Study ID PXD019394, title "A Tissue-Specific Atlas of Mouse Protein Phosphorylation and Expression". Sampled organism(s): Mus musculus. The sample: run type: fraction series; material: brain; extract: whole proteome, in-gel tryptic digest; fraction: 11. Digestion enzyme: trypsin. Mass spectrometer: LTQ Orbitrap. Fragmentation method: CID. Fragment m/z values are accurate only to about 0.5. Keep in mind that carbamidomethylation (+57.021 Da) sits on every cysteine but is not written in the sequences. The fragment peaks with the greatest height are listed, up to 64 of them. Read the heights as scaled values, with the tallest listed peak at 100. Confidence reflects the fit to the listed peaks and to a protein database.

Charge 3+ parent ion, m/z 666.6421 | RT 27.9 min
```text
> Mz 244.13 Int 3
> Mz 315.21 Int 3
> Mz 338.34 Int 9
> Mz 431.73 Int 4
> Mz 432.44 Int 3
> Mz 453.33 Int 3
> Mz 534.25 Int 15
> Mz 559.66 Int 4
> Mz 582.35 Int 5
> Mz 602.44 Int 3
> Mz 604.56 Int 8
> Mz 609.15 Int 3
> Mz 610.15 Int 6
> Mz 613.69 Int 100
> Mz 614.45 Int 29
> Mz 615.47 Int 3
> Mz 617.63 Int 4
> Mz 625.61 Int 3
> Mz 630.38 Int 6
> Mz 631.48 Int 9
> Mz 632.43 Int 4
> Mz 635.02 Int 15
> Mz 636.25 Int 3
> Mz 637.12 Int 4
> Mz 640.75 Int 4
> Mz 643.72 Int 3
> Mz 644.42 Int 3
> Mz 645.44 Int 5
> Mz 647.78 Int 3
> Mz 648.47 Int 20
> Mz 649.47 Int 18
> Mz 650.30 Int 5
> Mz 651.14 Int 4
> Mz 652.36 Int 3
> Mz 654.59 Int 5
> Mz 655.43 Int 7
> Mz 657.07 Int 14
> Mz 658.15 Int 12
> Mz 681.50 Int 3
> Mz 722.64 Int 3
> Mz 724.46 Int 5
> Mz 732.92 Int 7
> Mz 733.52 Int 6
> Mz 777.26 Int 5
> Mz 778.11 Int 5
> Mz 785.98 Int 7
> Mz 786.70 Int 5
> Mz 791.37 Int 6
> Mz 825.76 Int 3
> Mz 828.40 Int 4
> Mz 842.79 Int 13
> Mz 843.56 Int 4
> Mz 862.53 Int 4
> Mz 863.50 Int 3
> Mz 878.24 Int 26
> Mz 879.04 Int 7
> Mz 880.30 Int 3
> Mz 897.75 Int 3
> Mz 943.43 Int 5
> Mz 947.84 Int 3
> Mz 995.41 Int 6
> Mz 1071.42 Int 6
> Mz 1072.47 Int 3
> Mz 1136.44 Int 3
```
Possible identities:
- NEAIQAAHDSVAQEGQCR(+14.02) (0.80)
- NEAIQAAHDSVAQE(+14.02)GQCR (0.05)
What each peak is (best match): 534.25 is y4+, 791.37 is y6+ +QE, 582.35 is y10++, 785.98 is y14++, 842.79 is y15++ +I, 878.24 is y16++ +A, 244.13 is b2+ +NE, 315.21 is b3+ +A, 1136.44 is b11+, 604.56 is b12++ +A, 732.92 is b14++ +QE, 943.43 is y8-H2O+